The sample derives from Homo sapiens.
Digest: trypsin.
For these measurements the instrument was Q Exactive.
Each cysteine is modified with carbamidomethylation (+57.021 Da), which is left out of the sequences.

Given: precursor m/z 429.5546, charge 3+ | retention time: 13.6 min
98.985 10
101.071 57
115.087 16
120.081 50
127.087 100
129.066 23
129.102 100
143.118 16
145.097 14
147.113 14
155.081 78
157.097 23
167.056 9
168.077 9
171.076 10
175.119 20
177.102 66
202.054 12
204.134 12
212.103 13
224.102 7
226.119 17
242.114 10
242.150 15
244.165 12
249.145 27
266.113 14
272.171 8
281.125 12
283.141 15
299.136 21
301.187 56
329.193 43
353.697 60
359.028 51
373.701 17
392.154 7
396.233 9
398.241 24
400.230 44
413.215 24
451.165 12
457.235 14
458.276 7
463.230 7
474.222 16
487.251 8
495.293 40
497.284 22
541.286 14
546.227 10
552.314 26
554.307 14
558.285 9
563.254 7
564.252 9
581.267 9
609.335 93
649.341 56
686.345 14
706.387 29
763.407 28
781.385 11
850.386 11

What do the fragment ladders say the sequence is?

For the precursor at m/z 429.5546 in charge state 3+, the neutral mass is 1285.642 Da.

y ladder from the C-terminus, baseline water + proton = 19.018:
y1 147.113: +128.095 = K
y2 244.165: +97.052 = P
y3 301.187: +57.022 = G
y4 398.241: +97.054 = P
y5 495.293: +97.052 = P
y6 552.314: +57.021 = G
y7 609.335: +57.021 = G
y8 706.387: +97.052 = P
y9 763.407: +57.020 = G
The last y ion falls 523.24 short of MH+, which corresponds to a gap (residues unknown)

With a proton (1.007) as the starting point, the b ladder from the N-terminus reads:
b2 155.081: +154.074 = perhaps G + P (order unknown)
b3 242.114: +87.033 = S
b4 299.136: +57.022 = G
b? 581.267: +282.131 = a gap (residues unknown)

Joining the ladders at b 299.136 and y 763.407: 225.11 = perhaps P + Q (order unknown)

Partial sequence: [154.074]SG[225.11]GPGGPPGPK.

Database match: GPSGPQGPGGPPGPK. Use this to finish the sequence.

154.074 Da is GP, whose residues add up to 154.074.
225.11 Da is PQ, whose residues add up to 225.111.
Calculated mass 1285.641 Da; observed 1285.642 Da.

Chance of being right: 99%
Explained peaks: 129.10 y1-H2O, 127.09 a2, 609.34 y7, 155.08 b2, 353.70 y8²⁺, 101.07 immonium Q, 301.19 y3, 495.29 y5, 706.39 y8, 763.41 y9, 552.31 y6, 398.24 y4, 299.14 b4, 226.12 internal-PQ, 283.14 internal-GPQ, 147.11 y1, 212.10 internal-GPG, 281.13 b4-H2O, 244.17 y2, 242.11 b3, 581.27 b7, 563.25 b7-H2O, 463.23 internal-PGGPPG, 224.10 b3-H2O